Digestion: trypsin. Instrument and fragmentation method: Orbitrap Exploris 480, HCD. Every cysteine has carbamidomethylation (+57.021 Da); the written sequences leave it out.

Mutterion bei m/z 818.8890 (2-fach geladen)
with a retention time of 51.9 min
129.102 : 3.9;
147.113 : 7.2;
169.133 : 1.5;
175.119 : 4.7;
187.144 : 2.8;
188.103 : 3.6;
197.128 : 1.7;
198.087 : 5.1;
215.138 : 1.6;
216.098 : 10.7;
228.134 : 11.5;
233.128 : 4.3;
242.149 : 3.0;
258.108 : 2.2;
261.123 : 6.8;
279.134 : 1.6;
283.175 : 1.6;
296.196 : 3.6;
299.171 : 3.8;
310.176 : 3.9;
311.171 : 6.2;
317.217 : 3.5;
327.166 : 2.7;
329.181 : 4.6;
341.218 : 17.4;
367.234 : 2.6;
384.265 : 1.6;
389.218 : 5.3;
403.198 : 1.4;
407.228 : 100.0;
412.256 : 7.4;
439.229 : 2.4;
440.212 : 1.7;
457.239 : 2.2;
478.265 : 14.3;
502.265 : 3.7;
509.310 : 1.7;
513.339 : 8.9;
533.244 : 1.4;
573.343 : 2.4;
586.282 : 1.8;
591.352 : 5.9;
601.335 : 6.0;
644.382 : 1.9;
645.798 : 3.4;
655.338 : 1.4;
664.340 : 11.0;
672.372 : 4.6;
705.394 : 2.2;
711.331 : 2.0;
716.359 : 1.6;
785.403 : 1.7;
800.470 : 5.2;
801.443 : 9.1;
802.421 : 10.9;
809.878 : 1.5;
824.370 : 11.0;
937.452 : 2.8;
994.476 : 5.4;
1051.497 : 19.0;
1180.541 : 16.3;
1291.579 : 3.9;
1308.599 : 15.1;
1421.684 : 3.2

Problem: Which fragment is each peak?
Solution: 175.119 y1, 439.229 y3, 664.340 y5, 824.370 y6, 937.452 y7, 994.476 y8, 1051.497 y9, 1180.541 y10, 1308.599 y11, 1421.684 y12, 216.098 b2, 329.181 b3, 457.239 b4, 586.282 b5, 1291.579 y11-NH3, 645.798 y11-H2O++, 198.087 b2-H2O, 311.171 b3-H2O, 440.212 b4-NH3, 188.103 a2, 809.878 parent-H2O++, 228.134 GGI internal, 327.166 PQT internal

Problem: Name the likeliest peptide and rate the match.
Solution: NTIQEGGICPQTYR [0.99]

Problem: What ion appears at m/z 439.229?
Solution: m/z 439.229, ion y3, the last 3 residues (TYR), charge 1+.

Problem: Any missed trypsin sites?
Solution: Zero.

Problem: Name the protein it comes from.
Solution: LruC domain-containing protein (DWX27_18950, A0A412P1K0, Bacteroides intestinalis), residues 203 to 216; the same sequence is also encoded elsewhere (other genes: 1).

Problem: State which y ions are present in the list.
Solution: y1, y3, y5, y6, y7, y8, y9, y10, y11 and y12.